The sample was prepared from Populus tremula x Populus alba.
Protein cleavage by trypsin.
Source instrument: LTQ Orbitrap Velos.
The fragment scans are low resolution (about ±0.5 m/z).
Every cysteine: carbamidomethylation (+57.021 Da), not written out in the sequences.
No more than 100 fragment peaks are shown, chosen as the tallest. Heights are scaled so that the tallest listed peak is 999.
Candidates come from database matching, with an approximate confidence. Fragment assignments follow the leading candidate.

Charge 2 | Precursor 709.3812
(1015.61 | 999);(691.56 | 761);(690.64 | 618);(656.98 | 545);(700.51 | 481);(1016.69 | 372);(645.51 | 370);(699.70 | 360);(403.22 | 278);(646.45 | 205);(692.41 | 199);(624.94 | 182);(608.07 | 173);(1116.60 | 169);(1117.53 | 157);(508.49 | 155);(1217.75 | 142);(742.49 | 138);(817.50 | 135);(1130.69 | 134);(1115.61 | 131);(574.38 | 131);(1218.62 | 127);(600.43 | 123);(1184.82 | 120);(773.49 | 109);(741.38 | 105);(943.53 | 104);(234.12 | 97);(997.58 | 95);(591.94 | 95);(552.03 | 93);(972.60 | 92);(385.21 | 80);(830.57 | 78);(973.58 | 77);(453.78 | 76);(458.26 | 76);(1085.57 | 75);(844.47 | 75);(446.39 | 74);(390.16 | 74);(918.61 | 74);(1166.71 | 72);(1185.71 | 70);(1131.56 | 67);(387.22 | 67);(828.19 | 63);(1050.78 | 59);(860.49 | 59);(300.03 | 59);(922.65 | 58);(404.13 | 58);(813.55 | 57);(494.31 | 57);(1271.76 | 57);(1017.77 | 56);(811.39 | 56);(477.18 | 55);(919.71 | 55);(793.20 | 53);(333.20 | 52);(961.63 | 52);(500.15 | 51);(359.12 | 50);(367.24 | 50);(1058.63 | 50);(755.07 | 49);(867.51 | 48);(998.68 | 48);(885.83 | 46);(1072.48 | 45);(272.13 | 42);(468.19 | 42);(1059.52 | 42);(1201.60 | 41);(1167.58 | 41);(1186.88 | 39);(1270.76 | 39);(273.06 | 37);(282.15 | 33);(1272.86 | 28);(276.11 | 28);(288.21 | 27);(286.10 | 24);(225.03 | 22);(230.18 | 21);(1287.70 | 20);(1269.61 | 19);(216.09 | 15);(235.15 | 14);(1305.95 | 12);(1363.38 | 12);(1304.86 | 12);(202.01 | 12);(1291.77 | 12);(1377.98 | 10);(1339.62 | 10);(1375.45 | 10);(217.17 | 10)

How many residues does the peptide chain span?
14 residues long.

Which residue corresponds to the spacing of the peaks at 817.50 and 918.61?
gap=101.11; residue=threonine (T); residue mass=101.05

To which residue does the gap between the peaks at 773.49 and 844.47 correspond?
A residue mass of 71.04, that of alanine (A), matches the observed gap of 70.98.

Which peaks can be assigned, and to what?
  234.12 y2
  333.20 y3
  446.39 y4
  574.38 y5
  645.51 y6
  817.50 y8
  918.61 y9
  1015.61 y10
  508.49 y10(2+)
  1130.69 y11
  1217.75 y12
  288.21 b3
  403.22 b4
  773.49 b8
  844.47 b9
  972.60 b10
  1085.57 b11
  1271.76 b13
  997.58 y10-H2O
  600.43 y12-H2O(2+)
  1287.70 y13-NH3
  385.21 b4-H2O
  1166.71 b12-H2O
  700.51 prec-H2O(2+)
  404.13 b4 isotope
  646.45 y6 isotope
  919.71 y9 isotope
  1016.69 y10 isotope
  1131.56 y11 isotope
  1218.62 y12 isotope
  1272.86 b13 isotope

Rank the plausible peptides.
LSSDPTTAAQLVSK
Estimated probability: 99%

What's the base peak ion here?
Assignment for m/z 1015.61: y10, i.e. the last 10 residues (PTTAAQLVSK), charge 1+.

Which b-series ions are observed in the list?
b3, b4, b8, b9, b10, b11 and b13.

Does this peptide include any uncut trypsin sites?
Zero missed sites.